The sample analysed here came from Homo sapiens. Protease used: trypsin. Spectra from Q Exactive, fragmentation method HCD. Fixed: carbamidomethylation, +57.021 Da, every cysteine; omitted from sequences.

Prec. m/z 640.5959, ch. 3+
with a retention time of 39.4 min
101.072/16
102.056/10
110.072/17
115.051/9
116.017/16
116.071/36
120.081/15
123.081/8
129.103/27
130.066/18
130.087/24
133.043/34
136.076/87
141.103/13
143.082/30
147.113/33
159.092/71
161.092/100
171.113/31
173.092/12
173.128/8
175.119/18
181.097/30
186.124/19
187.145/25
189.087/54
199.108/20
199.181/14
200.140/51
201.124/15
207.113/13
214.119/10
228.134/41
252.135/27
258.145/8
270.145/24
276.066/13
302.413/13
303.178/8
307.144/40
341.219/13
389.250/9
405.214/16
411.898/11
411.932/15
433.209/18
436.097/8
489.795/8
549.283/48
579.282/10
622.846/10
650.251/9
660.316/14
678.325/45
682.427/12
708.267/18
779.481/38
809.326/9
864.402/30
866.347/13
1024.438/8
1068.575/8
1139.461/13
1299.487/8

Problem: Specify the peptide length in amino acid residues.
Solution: Residues: 14.

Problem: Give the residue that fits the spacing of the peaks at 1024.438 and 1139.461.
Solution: Peak-to-peak difference 115.023; matches aspartate (D), residue mass 115.027.

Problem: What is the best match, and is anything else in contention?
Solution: {"TSPTAYCDCWEK(+114.04)CK": "99%"}

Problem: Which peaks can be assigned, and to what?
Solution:
* 147.113 = y1 +K
* 307.144 = y2 +C
* 549.283 = y3 +K(+114.04)
* 678.325 = y4 +E
* 864.402 = y5 +W
* 1024.438 = y6 +C
* 1139.461 = y7 +D
* 1299.487 = y8 +C
* 650.251 = y8++
* 866.347 = y12++
* 189.087 = b2 +TS
* 129.103 = y1-H2O
* 130.087 = y1-NH3
* 660.316 = y4-H2O
* 161.092 = a2
* 258.145 = a3
* 171.113 = internal-PT-CO
* 173.092 = internal-TA
* 181.097 = internal-PT-H2O
* 199.108 = internal-PT
* 252.135 = internal-PTA-H2O
* 270.145 = internal-PTA
* 276.066 = internal-CD
* 433.209 = internal-PTAY
* 436.097 = internal-CDC
* 708.267 = internal-PTAYCD
* 102.056 = E immonium
* 133.043 = C(cam) immonium
* 136.076 = Y immonium
* 159.092 = W immonium

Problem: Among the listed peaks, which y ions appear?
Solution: y1, y2, y3, y4, y5, y6, y7, y8 and y12.

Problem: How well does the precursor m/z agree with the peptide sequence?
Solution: The error is +0.6 ppm relative to the theoretical m/z of 640.5955.

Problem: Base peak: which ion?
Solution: m/z 161.092 is due to a2, that is, the first 2 residues (TS), charge 1+, minus CO.

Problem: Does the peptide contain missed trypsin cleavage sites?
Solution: The peptide contains none.